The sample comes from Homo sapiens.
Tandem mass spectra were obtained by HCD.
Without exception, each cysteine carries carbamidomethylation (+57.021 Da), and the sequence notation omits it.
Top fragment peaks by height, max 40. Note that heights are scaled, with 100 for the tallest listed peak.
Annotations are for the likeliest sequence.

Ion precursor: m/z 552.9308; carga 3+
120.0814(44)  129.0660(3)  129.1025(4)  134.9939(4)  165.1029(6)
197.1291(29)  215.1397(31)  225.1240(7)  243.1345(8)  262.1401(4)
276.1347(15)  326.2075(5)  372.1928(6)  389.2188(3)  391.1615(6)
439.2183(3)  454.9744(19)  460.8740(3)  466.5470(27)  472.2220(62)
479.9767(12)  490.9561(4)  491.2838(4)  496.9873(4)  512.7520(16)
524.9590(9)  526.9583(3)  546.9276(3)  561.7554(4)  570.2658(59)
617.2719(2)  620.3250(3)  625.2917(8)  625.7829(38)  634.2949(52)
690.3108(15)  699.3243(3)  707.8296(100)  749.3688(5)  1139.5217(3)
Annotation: y11²⁺ (707.8296), y11³⁺ (472.2220), y9²⁺ (570.2658), y10²⁺ (634.2949), imm F (120.0814), y10-NH3²⁺ (625.7829), a2 (215.1397), y8²⁺ (512.7520), internal-FQ (276.1347), b2 (243.1345), y10-H2O²⁺ (625.2917), b2-H2O (225.1240), b3-H2O (372.1928), internal-FQD (391.1615), y6 (749.3688), y2 (262.1401), y9-NH3²⁺ (561.7554), y4 (491.2838), y5 (620.3250), y9 (1139.5217), prec-H2O³⁺ (546.9276), y7²⁺ (439.2183), internal-IFQ (389.2188)
What it could be: {"EIFQDFQEETKKD": "99%"}
PTMs: none
Precursor mass error: +1.6 ppm
Share of listed intensity explained: 76%
Cleavages seen: 9 of 12
From protein: La-related protein 1B (LARP1B, Q659C4)
Location: 791-803
Taxon: Homo sapiens